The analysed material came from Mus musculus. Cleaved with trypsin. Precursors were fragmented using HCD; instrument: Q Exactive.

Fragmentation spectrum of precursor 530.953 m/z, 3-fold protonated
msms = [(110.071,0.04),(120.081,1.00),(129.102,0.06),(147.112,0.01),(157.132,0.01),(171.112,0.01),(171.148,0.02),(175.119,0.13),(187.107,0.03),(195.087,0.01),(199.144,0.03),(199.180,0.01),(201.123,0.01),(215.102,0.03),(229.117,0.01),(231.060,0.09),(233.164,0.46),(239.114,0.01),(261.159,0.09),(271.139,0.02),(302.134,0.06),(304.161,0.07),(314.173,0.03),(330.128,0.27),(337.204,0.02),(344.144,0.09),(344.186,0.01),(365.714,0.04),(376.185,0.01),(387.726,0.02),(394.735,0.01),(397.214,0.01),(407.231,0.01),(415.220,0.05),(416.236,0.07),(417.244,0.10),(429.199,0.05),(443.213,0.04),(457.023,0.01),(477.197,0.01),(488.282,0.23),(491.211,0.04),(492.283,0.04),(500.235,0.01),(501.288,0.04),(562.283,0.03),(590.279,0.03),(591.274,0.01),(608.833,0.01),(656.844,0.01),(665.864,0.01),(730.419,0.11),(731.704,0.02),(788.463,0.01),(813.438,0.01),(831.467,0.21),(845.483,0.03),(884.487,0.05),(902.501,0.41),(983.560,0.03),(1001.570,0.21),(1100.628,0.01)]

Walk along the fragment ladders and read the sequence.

Converting the precursor at m/z 530.953 (3+) to neutral mass gives 1589.837 Da.

For the y series, read from the C-terminus and start from water plus a proton (19.018):
y1 175.119: +156.101 = R
y2 304.161: +129.042 = E
y3 417.244: +113.083 = L/I
y4 488.282: +71.038 = A
y(n) 730.419: +242.137 = perhaps E + L/I, or K + N (order unknown)
y(n) 831.467: +101.048 = T
y(n) 902.501: +71.034 = A
y(n) 1001.570: +99.069 = V
Last y ion to MH+: 589.27 = unidentified residues

Reading the b ions from the N-terminus, with a proton (1.007) as the start:
b2 261.159: +260.152 = perhaps F + L/I (order unknown)
b3 376.185: +115.026 = D
b4 491.211: +115.026 = D
b5 590.279: +99.068 = V

Sequence with mass gaps: [gap 260.152]DDVVAT[gap 242.137]ALER. Each L may be isoleucine.

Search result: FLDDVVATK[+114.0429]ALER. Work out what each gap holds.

- FL: calculated 260.152, observed 260.152
- K[+114.0429]: calculated 242.138, observed 242.137
Its calculated mass is 1589.841 Da, and the precursor gives 1589.837.

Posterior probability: 0.99
Matched peaks: 120.081 immonium F, 171.112 internal VA, 171.148 internal VV-CO, 175.119 y1, 187.107 internal DV-CO, 199.144 internal VV, 201.123 internal LD-CO, 215.102 internal DV, 229.117 internal LD, 231.060 internal DD, 233.164 a2, 261.159 b2, 304.161 y2, 314.173 internal DVV, 330.128 internal DDV, 344.144 internal LDD, 365.714 y5++, 376.185 b3, 407.231 y6-H2O++, 416.236 y6++, 417.244 y3, 429.199 internal DDVV, 443.213 internal LDDV, 488.282 y4, 491.211 b4, 492.283 y8-H2O++, 501.288 y8++, 562.283 a5, 590.279 b5, 656.844 y11-H2O++, 730.419 y5, 831.467 y6, 884.487 y7-H2O, 902.501 y7, 983.560 y8-H2O, 1001.570 y8